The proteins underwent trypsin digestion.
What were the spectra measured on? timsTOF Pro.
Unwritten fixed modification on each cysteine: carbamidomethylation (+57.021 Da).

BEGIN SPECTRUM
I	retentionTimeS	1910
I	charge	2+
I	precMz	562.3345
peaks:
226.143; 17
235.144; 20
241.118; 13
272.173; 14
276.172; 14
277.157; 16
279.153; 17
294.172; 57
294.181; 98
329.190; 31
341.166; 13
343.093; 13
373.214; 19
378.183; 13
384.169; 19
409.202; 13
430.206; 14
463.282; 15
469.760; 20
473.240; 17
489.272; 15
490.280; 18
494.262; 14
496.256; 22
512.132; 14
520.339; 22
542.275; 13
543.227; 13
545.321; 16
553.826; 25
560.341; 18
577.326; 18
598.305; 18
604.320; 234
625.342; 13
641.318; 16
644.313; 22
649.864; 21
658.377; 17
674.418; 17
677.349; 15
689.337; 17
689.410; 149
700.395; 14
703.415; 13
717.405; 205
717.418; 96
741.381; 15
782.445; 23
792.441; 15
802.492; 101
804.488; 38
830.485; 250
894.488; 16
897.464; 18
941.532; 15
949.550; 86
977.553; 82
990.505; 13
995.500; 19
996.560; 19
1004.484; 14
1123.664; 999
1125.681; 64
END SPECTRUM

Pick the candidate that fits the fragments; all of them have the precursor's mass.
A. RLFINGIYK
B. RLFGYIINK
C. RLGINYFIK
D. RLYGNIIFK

Option D, RLYGNIIFK.

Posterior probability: 98%
Ion assignments:
y(2)-H2O: 276.172
y(2)-NH3: 277.157
y(2): 294.181
b(4): 490.280
y(4): 520.339
precursor-NH3 2+: 553.826
b(5): 604.320
a(6): 689.410
b(6): 717.405
a(7): 802.492
b(7): 830.485
b(8): 977.553
precursor: 1123.664